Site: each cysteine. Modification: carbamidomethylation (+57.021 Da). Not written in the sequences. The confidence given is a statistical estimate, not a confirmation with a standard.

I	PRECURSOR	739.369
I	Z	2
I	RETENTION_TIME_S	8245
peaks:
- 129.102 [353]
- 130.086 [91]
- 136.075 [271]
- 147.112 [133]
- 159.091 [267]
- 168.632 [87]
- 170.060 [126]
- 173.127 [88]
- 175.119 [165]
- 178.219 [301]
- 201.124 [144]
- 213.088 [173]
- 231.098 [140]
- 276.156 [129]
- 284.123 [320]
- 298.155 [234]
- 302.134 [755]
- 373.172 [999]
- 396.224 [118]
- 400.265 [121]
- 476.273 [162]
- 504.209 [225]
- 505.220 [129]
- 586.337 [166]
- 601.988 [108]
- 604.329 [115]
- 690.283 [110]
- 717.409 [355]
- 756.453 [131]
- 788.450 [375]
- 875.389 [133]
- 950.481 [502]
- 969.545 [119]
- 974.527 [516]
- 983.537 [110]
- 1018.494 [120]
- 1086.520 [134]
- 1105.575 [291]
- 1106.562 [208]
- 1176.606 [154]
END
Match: [+27.9949]-TTAAMWALQTVEK 75% or TT[+27.9949]AAMWALQTVEK 5% or T[+27.9949]TAAMWALQTVEK 5%
The fragments leave the site open.
Species: Homo sapiens; Neutral mass: 1476.723 Da
Identified fragments for the leading candidate:
mz,ion
147.11,y1 +K
276.16,y2 +E
476.27,y4 +TV
604.33,y5 +Q
717.41,y6 +L
788.45,y7 +A
974.53,y8 +W
1105.58,y9 +M
1176.61,y10 +A
231.10,b2 +[+27.9949]-TT
302.13,b3 +A
373.17,b4 +A
504.21,b5 +M
690.28,b6 +W
129.10,y1-H2O
130.09,y1-NH3
213.09,b2-H2O
284.12,b3-H2O
173.13,internal TV-CO
201.12,internal TV
159.09,immonium W

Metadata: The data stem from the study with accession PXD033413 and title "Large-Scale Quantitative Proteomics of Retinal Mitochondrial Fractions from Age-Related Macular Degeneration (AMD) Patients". Sample species: Homo sapiens. Label-free quantitative proteomics of organelle (mitochondria)-enriched fractions of retinal pigment epithelium from human donor eyes, comparing donors without AMD (Minnesota Grading System stage 1) with donors with early AMD (stage 2). The aim is to find dysregulation of the RPE mitochondrial proteome during the transition from healthy aging to early AMD. Sample conditions: material: retinal pigment epithelium, organelle-enriched fraction; clinical group: early AMD (Minnesota Grading System stage 2). Peptides were generated by digestion with trypsin. Analysis was carried out on Orbitrap Fusion Lumos.